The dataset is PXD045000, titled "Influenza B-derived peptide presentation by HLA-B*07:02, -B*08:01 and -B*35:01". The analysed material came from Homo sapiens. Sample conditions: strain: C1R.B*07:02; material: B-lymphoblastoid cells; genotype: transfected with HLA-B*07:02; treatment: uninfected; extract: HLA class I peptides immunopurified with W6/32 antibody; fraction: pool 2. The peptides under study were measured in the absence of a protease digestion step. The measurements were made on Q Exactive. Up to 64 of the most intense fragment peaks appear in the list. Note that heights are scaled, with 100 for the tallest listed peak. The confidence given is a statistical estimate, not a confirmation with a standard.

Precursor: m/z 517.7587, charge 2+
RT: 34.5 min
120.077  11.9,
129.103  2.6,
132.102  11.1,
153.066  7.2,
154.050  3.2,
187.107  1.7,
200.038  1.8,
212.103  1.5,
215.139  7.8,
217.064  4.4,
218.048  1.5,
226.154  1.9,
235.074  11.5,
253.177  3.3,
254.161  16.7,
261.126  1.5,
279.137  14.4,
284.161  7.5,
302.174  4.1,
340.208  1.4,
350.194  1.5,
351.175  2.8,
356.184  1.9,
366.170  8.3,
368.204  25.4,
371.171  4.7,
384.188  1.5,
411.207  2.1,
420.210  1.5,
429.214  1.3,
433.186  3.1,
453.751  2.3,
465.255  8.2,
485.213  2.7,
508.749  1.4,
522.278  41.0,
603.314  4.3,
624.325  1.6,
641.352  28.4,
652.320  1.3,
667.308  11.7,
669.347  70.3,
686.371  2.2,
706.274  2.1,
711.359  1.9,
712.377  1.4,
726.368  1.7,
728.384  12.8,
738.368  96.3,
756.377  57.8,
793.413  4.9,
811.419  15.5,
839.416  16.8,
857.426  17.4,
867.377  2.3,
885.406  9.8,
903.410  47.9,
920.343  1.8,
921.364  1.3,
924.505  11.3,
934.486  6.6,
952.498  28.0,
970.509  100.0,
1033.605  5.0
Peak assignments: y1 132.102, int. PN 212.103, y2-CH4SO 215.139, int. SM[Oxidation]-H2O 217.064, int. SM[Oxidation] 235.074, b2 254.161, y2-H2O 261.126, y2 279.137, a3 340.208, b3-H2O 350.194, b3-NH3 351.175, y3 366.170, b3 368.204, b4 465.255, precursor-H2O^2+ 508.749, b5 522.278, y6-CH4SO 603.314, a6 641.352, b6-NH3 652.320, y6 667.308, b6 669.347, a7 728.384, b7-H2O 738.368, b7 756.377, b8-CH4SO 839.416, b8-H2O 885.406, b8 903.410
Putative peptide: RPNPGFSM[Oxidation]L
Conf.: 99%
Formula: C45H71N13O13S
Calculated monoisotopic mass: 1033.5015 Da
Error: +1.3 ppm
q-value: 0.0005
Protein match: Adipocyte plasma membrane-associated protein (APMAP, Q9HDC9)
Position in protein: 324-332
Organism: Homo sapiens
Observed mass: 1033.503 Da